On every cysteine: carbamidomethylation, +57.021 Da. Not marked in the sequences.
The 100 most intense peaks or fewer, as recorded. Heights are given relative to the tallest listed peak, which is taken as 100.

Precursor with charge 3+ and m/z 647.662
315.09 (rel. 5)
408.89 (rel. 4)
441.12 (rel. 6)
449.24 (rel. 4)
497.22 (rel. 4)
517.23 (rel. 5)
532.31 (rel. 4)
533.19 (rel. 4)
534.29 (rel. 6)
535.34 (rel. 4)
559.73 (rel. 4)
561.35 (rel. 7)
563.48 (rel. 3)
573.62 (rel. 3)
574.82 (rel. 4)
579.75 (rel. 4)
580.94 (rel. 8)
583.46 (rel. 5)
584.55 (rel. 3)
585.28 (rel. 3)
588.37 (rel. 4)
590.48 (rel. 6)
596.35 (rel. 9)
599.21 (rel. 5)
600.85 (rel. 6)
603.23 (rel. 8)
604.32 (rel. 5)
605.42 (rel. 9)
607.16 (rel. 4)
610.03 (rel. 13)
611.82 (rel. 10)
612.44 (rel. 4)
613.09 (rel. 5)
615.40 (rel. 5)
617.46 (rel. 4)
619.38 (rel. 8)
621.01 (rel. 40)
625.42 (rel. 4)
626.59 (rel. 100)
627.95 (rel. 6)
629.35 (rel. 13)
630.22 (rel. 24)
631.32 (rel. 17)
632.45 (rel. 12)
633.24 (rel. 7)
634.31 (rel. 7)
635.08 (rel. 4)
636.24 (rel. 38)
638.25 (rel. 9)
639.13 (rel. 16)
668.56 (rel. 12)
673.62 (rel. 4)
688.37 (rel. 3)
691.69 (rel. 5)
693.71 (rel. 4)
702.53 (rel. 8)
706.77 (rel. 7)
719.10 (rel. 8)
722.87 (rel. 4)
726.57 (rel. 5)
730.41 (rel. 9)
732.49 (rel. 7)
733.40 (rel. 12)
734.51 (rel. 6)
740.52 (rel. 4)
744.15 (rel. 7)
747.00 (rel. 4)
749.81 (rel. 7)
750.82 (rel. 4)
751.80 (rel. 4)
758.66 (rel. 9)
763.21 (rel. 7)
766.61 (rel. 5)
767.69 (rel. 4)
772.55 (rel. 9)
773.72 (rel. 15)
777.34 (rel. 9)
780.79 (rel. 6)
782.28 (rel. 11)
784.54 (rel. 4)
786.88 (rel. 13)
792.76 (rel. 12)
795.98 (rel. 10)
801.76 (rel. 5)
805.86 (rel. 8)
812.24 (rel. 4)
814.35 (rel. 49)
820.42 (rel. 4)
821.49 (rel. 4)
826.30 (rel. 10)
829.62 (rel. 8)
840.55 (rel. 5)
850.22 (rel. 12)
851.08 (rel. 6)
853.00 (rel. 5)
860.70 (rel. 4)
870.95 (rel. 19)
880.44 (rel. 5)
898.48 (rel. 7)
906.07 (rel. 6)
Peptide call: NSIYKLTGAIM[Oxidation]HFGNMK, 99%
Backbone bonds with an ion: 9 of 16; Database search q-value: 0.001; Residues whose order the peaks leave open: N1-S2, Y4-K5, G8-I10, G14-K17
Ion assignments:
mz,ion
315.09,b3
449.24,y4
596.35,y5
611.82,y11^2
668.56,y12^2
733.40,y6
734.51,y6 M+1
814.35,y14^2
820.42,b7
870.95,y15^2
880.44,y7

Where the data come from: Sample source (organism): Mus musculus. Soleus muscle proteins, apparently split into soluble and insoluble fractions, tryptic digestion, LC-MS/MS data-dependent acquisition on LTQ Orbitrap Elite; Mascot search against UniProt, 1% FDR; label-free quantification in Progenesis. Enzyme used for proteolysis: trypsin. MS/MS on LTQ Orbitrap Elite, fragmentation by CID. Fragment masses are of low resolution, good to about 0.5 m/z.